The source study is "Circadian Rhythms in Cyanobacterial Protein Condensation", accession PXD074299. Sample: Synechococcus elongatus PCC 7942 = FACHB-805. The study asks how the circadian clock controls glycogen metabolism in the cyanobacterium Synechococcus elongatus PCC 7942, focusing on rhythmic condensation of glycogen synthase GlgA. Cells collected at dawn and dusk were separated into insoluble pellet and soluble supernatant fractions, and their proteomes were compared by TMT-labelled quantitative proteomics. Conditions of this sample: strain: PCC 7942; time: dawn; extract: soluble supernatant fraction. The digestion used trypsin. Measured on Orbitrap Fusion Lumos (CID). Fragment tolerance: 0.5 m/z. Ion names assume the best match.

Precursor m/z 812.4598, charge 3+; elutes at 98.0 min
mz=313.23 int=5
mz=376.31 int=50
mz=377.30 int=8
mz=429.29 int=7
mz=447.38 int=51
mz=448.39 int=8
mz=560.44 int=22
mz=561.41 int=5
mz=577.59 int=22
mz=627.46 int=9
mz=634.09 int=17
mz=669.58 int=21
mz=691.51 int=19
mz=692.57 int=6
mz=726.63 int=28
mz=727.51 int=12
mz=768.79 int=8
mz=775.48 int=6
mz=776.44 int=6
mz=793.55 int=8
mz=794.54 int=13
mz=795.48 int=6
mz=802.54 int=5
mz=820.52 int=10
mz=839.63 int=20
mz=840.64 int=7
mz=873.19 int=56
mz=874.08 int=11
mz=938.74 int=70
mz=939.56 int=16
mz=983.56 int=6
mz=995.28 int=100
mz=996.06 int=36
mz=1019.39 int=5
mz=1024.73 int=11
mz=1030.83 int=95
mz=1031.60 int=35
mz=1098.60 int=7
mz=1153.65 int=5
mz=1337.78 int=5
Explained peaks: {"376.31": "y1", "377.30": "y1 isotope", "429.29": "y2-H2O", "447.38": "y2", "448.39": "y2 isotope", "560.44": "y3", "561.41": "y3 isotope", "577.59": "b9++", "627.46": "b4", "634.09": "b10++", "669.58": "b11++", "691.51": "y4", "692.57": "y4 isotope", "726.63": "b5", "727.51": "b5 isotope", "802.54": "y5-H2O", "820.52": "y5", "839.63": "b6", "840.64": "b6 isotope", "873.19": "b14++", "938.74": "b15++", "983.56": "y6", "995.28": "b16++", "1024.73": "b8", "1030.83": "b17++", "1098.60": "y7", "1153.65": "b9", "1337.78": "b11"}
ID: (+229.16)-GIQVVLGQELADYEMLAK(+229.16)
Probability: 0.99
Could also be: nothing close
Modifications: a TMT 6/10/11-plex tag on the N-terminus and a TMT 6/10/11-plex tag on K18
Elemental formula: C104[13C]8H185N23[15N]2O32S
Calculated mass: 2434.3547 Da
Observed mass: 2434.358 Da